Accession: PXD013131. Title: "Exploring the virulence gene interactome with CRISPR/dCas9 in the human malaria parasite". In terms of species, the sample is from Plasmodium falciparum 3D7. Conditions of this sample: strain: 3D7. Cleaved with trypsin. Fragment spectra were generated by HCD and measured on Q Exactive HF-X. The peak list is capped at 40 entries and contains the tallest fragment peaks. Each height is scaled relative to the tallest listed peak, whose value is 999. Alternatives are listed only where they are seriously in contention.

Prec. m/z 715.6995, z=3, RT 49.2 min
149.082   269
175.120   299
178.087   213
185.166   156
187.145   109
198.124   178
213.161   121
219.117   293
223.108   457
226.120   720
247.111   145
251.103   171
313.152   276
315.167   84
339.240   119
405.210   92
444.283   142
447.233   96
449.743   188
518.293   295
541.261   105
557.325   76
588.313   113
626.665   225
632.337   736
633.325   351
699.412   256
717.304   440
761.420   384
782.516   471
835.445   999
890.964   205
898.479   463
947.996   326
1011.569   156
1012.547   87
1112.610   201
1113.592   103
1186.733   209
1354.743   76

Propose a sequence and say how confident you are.
YSPQSIDELTIHKDITER
ID confidence: confident
Other candidates: none in contention

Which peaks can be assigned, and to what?
* 175.120 = y1
* 405.210 = y3
* 518.293 = y4
* 633.325 = y5
* 761.420 = y6
* 898.479 = y7
* 449.743 = y7 2+
* 1011.569 = y8
* 1112.610 = y9
* 1354.743 = y11
* 835.445 = y14 2+
* 947.996 = y16 2+
* 632.337 = y16 3+
* 251.103 = b2
* 890.964 = y15-NH3 2+
* 223.108 = a2
* 198.124 = int. PQ-CO
* 226.120 = int. PQ
* 313.152 = int. SPQ
* 541.261 = int. PQSID